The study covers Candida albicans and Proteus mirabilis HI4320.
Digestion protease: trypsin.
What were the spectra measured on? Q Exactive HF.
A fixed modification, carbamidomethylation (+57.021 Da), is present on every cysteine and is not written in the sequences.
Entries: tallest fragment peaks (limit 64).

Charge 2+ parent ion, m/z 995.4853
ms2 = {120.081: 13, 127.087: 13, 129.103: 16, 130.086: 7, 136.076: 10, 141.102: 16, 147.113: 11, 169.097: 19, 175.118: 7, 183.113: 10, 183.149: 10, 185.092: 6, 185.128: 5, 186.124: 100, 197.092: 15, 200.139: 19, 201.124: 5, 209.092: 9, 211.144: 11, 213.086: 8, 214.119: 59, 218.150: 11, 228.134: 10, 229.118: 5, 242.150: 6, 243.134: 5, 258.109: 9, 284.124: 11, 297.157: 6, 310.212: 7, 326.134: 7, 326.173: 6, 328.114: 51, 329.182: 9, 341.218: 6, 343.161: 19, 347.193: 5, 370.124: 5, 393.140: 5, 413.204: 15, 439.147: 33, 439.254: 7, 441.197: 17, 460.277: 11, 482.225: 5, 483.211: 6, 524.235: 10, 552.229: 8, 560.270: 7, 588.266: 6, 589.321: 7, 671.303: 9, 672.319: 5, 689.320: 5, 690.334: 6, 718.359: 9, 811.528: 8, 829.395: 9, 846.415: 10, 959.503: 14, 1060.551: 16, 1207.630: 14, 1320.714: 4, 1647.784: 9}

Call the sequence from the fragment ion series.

Converting the precursor at m/z 995.4853 (2+) to neutral mass gives 1988.956 Da.

Reading from the C-terminal end, the y series starts at water plus a proton (19.018):
y1 147.113: +128.095 = K
y2 218.150: +71.037 = A
y3 347.193: +129.043 = E
y4 460.277: +113.084 = L/I
y5 589.321: +129.044 = E
y6 718.359: +129.038 = E
y7 846.415: +128.056 = Q
y8 959.503: +113.088 = L/I
y9 1060.551: +101.048 = T
y10 1207.630: +147.079 = F
y11 1320.714: +113.084 = L/I
From the final y ion to the full peptide (MH+): 669.25 = a stretch that the mass alone does not identify

b ladder, starting at 1.007 for a proton, read from the N-terminus:
b2 214.119: +213.112 = a gap (could be G + R, or N + V, in either order)
b3 343.161: +129.042 = E

From b 343.161, y 1320.714 and the neutral mass: 327.10 = a stretch that the mass alone does not identify

Reading, N- to C-terminus: [213.112 Da]E[327.10 Da]LFTLQEELEAK (unresolved stretches are given as masses). Any L could be I.

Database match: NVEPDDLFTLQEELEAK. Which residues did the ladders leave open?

213.112 = NV (calculated 213.111)
327.10 = PDD (calculated 327.107)
The peptide's calculated mass is 1988.958 Da.

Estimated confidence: 0.99
Peak identities: 147.11 y1; 218.15 y2; 347.19 y3; 460.28 y4; 589.32 y5; 718.36 y6; 846.42 y7; 959.50 y8; 1060.55 y9; 1207.63 y10; 1320.71 y11; 214.12 b2; 343.16 b3; 129.10 y1-H2O; 130.09 y1-NH3; 200.14 y2-H2O; 201.12 y2-NH3; 329.18 y3-H2O; 829.40 y7-NH3; 197.09 b2-NH3; 326.13 b3-NH3; 186.12 a2; 185.09 int PD-CO; 213.09 int PD; 229.12 int VE; 242.15 int LQ; 243.13 int EL; 258.11 int QE; 326.17 int VEP; 328.11 int PDD; 441.20 int VEPD; 588.27 int PDDLF; 120.08 imm F